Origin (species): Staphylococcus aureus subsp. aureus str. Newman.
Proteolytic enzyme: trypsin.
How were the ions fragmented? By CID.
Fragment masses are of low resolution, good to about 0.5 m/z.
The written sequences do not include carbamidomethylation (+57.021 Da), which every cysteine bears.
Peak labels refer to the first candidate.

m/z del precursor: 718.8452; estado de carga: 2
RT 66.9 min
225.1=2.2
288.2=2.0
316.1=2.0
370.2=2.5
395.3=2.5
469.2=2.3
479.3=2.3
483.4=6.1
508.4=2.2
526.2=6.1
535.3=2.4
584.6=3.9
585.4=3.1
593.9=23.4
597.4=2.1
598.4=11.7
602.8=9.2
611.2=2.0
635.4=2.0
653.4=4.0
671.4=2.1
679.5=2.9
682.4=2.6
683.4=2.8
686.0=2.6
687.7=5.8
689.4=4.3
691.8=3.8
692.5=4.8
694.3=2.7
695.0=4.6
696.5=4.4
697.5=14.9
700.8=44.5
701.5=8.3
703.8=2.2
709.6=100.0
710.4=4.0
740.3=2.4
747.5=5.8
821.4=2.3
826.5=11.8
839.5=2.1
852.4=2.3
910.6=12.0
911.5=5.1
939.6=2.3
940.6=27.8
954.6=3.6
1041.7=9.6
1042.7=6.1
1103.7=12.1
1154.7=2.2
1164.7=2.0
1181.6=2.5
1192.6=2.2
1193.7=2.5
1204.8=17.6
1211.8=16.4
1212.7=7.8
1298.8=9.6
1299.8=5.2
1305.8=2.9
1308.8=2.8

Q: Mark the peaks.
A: 483.4 -> y4, 598.4 -> y5, 697.5 -> y6, 826.5 -> y7, 940.6 -> y8, 1103.7 -> y9, 1204.8 -> y10, 602.8 -> y10 2+, 1305.8 -> y11, 653.4 -> y11 2+, 611.2 -> b5, 740.3 -> b6, 839.5 -> b7, 954.6 -> b8, 1181.6 -> b10, 679.5 -> y6-H2O, 593.9 -> y10-H2O 2+, 316.1 -> b3-H2O, 479.3 -> b4-H2O, 821.4 -> b7-H2O, 469.2 -> a4, 709.6 -> parent-H2O 2+

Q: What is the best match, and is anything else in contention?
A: MTTYNEVDNLTK(+8), probability 0.99

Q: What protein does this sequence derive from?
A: Staphopain A (sspP, P81297), residues 301 to 312 (other genes whose proteins hold it: 7).